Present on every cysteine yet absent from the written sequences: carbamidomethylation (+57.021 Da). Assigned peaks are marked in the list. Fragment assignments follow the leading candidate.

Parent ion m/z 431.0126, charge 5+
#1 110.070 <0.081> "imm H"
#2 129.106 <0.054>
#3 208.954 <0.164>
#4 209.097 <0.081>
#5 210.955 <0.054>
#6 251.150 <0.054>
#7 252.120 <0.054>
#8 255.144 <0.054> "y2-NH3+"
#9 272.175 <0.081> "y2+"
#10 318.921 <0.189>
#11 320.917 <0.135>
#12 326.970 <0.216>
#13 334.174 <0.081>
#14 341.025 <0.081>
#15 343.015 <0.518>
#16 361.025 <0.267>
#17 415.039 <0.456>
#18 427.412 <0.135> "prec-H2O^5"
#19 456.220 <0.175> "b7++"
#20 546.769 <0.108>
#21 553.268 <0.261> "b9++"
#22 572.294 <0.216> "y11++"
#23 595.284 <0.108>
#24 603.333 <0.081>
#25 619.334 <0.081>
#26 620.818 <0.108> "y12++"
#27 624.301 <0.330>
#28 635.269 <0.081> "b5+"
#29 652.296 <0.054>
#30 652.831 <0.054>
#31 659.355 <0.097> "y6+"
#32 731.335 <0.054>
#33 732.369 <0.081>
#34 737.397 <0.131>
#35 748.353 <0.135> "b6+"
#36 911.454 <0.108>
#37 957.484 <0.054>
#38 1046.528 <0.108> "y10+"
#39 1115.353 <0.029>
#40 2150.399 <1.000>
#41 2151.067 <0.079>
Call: CLHHSIYPPSGDKGKDSPR
ID confidence: high
Also possible: none in contention
Molecular formula: C92H143N29O29S; Precursor error: -2.8 ppm; Intensity explained: 24%; From protein: A-kinase anchoring protein 4 (AKAP4, A0A286ZWH7); Protein positions: 252-270; Neutral mass: 2150.027 Da; Order not fixed by the main ion series: C1-S5, S10-K13, G14-S17, P18-R19

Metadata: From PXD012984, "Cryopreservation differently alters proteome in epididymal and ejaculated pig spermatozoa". Organism(s): Sus scrofa domesticus. Recorded for this sample: material: spermatozoa. The protease used was trypsin. Acquired on TripleTOF 5600.